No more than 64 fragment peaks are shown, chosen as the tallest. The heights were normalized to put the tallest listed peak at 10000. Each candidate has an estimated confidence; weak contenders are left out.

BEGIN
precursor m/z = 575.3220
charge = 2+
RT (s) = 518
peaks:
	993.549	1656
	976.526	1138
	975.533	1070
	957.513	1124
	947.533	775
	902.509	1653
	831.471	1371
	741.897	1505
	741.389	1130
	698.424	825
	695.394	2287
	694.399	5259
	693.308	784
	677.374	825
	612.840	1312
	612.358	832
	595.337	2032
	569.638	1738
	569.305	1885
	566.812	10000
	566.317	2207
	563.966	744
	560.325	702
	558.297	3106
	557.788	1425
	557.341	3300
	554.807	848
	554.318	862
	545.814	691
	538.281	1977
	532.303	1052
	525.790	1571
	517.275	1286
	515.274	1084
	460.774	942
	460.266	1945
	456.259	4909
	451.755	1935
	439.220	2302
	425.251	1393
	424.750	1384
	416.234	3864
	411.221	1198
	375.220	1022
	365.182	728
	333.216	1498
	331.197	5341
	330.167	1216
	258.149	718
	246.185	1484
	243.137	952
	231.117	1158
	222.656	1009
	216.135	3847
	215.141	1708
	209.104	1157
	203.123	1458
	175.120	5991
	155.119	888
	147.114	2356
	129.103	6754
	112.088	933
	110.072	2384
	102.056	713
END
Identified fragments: 175.120 y1+; 456.259 y4+; 612.358 y5+; 424.750 y7++; 460.266 y8++; 525.790 y9++; 231.117 b2+; 439.220 b4+; 538.281 b5+; 975.533 b9+; 595.337 y5-NH3+; 694.399 y6-NH3+; 831.471 y7-NH3+; 416.234 y7-NH3++; 902.509 y8-NH3+; 451.755 y8-NH3++; 517.275 y9-NH3++; 957.513 b9-H2O+; 203.123 a2+; 411.221 a4+; 947.533 a9+; 566.317 precursor-H2O++; 566.812 precursor-NH3++; 209.104 int. AH; 110.072 immonium H; 112.088 immonium R-NH3; 425.251 y7++ isotope
Candidates: {"VMAHVRPPSR": "99%"}
Modified residues: none; Elemental formula: C49H84N18O12S; Calculated mass: 1148.6237 Da; Share of listed intensity explained: 51%; From protein: Iron-sulfur cluster-binding protein (DVU_1614, Q72BM1); Organism: Nitratidesulfovibrio vulgaris; Precursor neutral mass: 1148.629 Da

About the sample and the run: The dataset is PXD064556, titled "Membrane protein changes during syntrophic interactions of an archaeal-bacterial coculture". Species listed for the study: Nitratidesulfovibrio vulgaris str. Hildenborough and Methanococcus maripaludis S2. Sample conditions: material: whole cells; medium: CCMA medium, anaerobic, 37 °C; time: stationary phase. Enzymatic digestion was performed using trypsin. Peptides were fragmented with HCD and the spectra were recorded on Orbitrap Exploris 480.